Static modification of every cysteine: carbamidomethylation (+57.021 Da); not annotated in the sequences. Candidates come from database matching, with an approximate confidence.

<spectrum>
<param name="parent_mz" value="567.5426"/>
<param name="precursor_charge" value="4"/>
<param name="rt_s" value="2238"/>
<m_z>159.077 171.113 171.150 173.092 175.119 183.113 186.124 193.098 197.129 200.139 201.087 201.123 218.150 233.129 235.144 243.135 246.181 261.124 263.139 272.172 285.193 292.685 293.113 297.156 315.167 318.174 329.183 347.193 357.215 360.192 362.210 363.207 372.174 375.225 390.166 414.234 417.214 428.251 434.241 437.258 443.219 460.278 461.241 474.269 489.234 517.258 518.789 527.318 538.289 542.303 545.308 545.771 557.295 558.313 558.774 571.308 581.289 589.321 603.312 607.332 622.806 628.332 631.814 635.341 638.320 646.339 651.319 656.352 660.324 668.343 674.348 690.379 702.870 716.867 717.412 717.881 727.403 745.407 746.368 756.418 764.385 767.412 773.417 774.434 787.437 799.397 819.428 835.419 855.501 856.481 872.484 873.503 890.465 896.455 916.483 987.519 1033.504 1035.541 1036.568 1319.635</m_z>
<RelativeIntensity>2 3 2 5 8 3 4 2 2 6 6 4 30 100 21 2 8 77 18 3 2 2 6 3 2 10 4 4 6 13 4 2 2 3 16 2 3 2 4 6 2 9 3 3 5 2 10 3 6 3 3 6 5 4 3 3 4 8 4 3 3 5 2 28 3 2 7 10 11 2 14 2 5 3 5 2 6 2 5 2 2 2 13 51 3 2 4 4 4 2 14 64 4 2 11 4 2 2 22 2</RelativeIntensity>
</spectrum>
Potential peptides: {"KAYAYAVEHGATGIAEPYEVK": "secure"}
PTMs: none
Bonds covered: 17 of 20
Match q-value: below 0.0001
Measured neutral mass: 2266.141 Da
Order not fixed by the main ion series: K1-A2, Y5-A6, V20-K21
Matched peaks:
m/z 635.341: y5
m/z 660.324: b13++
m/z 318.174: y5++
m/z 246.181: y2
m/z 651.319: b6-NH3
m/z 200.139: b2
m/z 538.289: y4
m/z 545.771: b10++
m/z 357.215: y3-H2O
m/z 746.368: y6-H2O
m/z 581.289: b11++
m/z 835.419: y7
m/z 434.241: b4
m/z 987.519: y9-H2O
m/z 183.113: b2-NH3
m/z 622.806: b12-H2O++
m/z 417.214: b4-NH3
m/z 716.867: b14++
m/z 375.225: y3
m/z 764.385: y6
m/z 896.455: b8
m/z 363.207: b3
m/z 517.258: b9++
m/z 767.412: b7
m/z 631.814: b12++
m/z 1033.504: b9
m/z 668.343: b6
m/z 1319.635: b13

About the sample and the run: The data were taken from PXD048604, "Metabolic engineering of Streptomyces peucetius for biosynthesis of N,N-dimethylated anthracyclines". The analysed material came from Streptomyces peucetius subsp. caesius. Proteins were subjected to digestion with trypsin. Which instrument and fragmentation? Q Exactive HF and HCD.